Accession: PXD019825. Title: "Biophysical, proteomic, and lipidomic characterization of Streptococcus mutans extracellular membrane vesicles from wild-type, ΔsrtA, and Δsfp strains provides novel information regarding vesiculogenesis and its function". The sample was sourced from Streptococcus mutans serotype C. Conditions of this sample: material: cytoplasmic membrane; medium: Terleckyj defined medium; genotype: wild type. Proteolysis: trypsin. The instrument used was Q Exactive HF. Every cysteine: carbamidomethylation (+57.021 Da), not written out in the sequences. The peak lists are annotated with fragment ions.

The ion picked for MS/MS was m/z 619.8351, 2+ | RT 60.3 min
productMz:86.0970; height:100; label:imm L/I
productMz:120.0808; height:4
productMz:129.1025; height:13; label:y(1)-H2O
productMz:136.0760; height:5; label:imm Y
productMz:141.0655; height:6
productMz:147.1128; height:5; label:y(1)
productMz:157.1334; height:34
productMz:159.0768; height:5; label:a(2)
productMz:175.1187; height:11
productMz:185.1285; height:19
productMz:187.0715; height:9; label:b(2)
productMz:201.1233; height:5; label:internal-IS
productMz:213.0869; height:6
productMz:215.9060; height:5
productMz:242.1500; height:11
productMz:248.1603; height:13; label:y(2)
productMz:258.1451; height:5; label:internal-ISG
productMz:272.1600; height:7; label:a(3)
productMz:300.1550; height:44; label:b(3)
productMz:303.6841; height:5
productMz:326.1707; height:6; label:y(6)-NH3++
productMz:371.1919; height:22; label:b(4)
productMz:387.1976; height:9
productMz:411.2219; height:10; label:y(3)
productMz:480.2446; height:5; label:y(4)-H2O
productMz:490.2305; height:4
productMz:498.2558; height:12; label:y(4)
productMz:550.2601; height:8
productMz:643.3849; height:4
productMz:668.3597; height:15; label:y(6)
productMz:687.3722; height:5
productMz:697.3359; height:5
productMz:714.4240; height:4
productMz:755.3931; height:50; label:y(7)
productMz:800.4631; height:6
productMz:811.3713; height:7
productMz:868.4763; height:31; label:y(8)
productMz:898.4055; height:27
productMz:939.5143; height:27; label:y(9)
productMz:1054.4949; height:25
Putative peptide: ADIAISGLSYTK
Certainty: 99%
Mods: none
Elemental formula: C55H91N13O19
Calculated monoisotopic mass: 1237.6554 Da
Precursor mass error: +0.2 ppm
Explained intensity: 66%
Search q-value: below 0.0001
Observed mass: 1237.656 Da
Residues the ladder does not order: A1-D2, G7-L8
Likely co-fragmented peptide: AIGVSNFYPDR/2 at m/z 619.81, with y(1) (175.1187), b(2) (185.1285), b(3) (242.1500), y(3) (387.1976), y(4) (550.2601), y(6) (811.3713), y(7) (898.4055), y(9) (1054.4949)